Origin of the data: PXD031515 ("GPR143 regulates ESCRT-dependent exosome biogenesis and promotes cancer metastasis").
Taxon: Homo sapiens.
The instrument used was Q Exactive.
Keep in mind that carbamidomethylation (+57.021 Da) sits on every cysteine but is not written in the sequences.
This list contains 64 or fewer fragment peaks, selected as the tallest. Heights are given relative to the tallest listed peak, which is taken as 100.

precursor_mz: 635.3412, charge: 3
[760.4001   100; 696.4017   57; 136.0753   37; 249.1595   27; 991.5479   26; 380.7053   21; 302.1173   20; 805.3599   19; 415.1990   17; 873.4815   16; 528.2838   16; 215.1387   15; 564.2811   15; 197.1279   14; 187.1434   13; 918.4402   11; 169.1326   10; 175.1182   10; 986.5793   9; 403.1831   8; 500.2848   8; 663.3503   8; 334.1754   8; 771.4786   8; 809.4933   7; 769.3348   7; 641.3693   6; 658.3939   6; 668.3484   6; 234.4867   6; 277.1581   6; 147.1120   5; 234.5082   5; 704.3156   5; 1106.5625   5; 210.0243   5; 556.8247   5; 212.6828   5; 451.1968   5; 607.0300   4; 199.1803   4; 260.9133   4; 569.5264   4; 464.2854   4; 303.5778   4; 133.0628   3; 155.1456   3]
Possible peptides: {"ITMSAPGM[Oxidation]ILLPVIM[Oxidation]ER": 0.90, "ITM[Oxidation]SAPGMILLPVIM[Oxidation]ER": 0.05}
The site of the modification is ambiguous.
Modified residues: oxidation on M8 and oxidation on M15
Bond coverage: 9 of 16
Neutral mass: 1903.002 Da
Ion assignments for the leading candidate:
[760.4001   100 = y6; 696.4017   57 = y6-CH4SO; 136.0753   37 = none; 249.1595   27 = none; 991.5479   26 = none; 380.7053   21 = y6(2+); 302.1173   20 = internal PGM[Oxidation]; 805.3599   19 = b8; 415.1990   17 = b4-H2O; 873.4815   16 = y7; 528.2838   16 = internal PGM[Oxidation]IL; 215.1387   15 = b2; 564.2811   15 = y4; 197.1279   14 = b2-H2O; 187.1434   13 = a2; 918.4402   11 = b9; 169.1326   10 = none; 175.1182   10 = y1; 986.5793   9 = y8; 403.1831   8 = none; 500.2848   8 = y4-CH4SO; 663.3503   8 = y5; 334.1754   8 = none; 771.4786   8 = none; 809.4933   7 = y7-CH4SO; 769.3348   7 = none; 641.3693   6 = internal PGM[Oxidation]ILL; 658.3939   6 = none; 668.3484   6 = none; 234.4867   6 = none; 277.1581   6 = none; 147.1120   5 = none; 234.5082   5 = none; 704.3156   5 = none; 1106.5625   5 = none; 210.0243   5 = none; 556.8247   5 = none; 212.6828   5 = none; 451.1968   5 = y3; 607.0300   4 = none; 199.1803   4 = none; 260.9133   4 = none; 569.5264   4 = none; 464.2854   4 = none; 303.5778   4 = none; 133.0628   3 = none; 155.1456   3 = none]